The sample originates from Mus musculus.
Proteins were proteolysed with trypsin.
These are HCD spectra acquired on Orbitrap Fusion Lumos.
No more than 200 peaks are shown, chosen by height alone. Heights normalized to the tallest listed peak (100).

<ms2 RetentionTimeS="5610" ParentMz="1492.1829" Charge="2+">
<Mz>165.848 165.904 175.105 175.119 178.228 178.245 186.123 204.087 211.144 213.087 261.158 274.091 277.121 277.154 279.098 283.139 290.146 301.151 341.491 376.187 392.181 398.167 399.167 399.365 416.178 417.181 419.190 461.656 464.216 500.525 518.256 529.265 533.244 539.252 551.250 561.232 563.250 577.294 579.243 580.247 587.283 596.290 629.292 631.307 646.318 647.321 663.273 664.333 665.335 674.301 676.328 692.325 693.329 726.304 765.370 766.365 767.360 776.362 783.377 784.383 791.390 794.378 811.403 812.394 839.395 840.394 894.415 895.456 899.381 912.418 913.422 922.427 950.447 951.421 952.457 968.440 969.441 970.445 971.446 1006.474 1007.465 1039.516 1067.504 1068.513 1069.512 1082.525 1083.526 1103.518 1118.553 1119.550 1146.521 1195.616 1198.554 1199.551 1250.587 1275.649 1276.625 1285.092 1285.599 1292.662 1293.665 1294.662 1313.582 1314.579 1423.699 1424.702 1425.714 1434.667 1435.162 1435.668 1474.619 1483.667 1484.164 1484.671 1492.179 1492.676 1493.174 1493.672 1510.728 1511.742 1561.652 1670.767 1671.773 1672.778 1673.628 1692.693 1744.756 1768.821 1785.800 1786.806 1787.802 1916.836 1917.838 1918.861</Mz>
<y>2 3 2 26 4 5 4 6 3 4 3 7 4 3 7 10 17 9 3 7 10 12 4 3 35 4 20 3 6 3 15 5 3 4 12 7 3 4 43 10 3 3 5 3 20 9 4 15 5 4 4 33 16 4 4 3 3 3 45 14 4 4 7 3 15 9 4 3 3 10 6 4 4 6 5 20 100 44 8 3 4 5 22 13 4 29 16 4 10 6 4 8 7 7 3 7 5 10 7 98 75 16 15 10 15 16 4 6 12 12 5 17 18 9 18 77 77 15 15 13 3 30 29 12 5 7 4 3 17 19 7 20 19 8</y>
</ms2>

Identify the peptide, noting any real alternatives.
DGKDYIFEVMDC[Carbamidomethyl]SMPLIGEHQVEDR
Certainty: good
Other candidates: nothing close

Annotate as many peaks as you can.
y8 at 969.441 | y11 at 1292.662 | y11 13C at 1293.665 | y6 at 783.377 | y8 13C at 970.445 | b5 at 579.243 | b4 at 416.178 | b6 at 692.325 | y14 at 1670.767 | y14 13C at 1671.773 | y9 at 1082.525 | y1 at 175.119 | b9 at 1067.504 | y16 at 1916.836 | b8 at 968.440 | y3 at 419.190 | y5 at 646.318 | y16 13C at 1917.838 | y15 13C at 1786.806 | precursor-17^2 13C at 1484.164 | precursor^2 at 1492.179 | y2 at 290.146 | precursor-17^2 at 1483.667 | y15 at 1785.800 | b6 13C at 693.329 | y11 13C2 at 1294.662 | y9 13C at 1083.526 | y12 13C at 1424.702 | y4 at 518.256 | y12 at 1423.699 | y13 at 1510.728 | a6 at 664.333 | b7 at 839.395 | b11 at 1313.582 | y6 13C at 784.383 | y13 13C at 1511.742 | b9 13C at 1068.513 | a5 at 551.250 | y24^2 13C2 at 1435.668 | b4-18 at 398.167 | y14 13C2 at 1672.778 | y24^2 13C at 1435.162 | int. DYI at 392.181 | b5 13C at 580.247 | b11 13C at 1314.579 | y7 at 912.418 | b3-18 at 283.139 | b3 at 301.151 | y5 13C at 647.321 | precursor-17^2 13C2 at 1484.671 | b7 13C at 840.394 | y8 13C2 at 971.446 | y10 at 1195.616 | int. DY at 279.098 | y11-17 at 1275.649 | int. FEV at 376.187 | b10 at 1198.554 | y15 13C2 at 1787.802 | b5-18 at 561.232 | b10 13C at 1199.551 | a7 at 811.403 | y7 13C at 913.422 | y24^2 at 1434.667 | int. GKDY at 464.216 | b16^2 at 951.421 | y5-17 at 629.292 | a9 at 1039.516 | a6 13C at 665.335 | y19^2 at 1146.521 | int. FE at 277.121 | b4 13C at 417.181 | int. DYIF at 539.252 | b9 13C2 at 1069.512 | y12 13C2 at 1425.714 | int. GK at 186.123 | y6-18 at 765.370 | y7-18 at 894.415 | b4-18 13C at 399.167 | int. IF at 261.158 | int. YI at 277.154 | int. PL at 211.144

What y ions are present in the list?
y1, y2, y3, y4, y5, y6, y7, y8, y9, y10, y11, y12, y13, y14, y15, y16, y19 and y24.

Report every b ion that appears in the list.
b3, b4, b5, b6, b7, b8, b9, b10, b11 and b16.

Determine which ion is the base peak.
m/z 969.441, ion y8, the last 8 residues (GEHQVEDR), charge 1+.

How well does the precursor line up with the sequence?
The m/z calculates to 1492.1672, so the error is +10.5 ppm.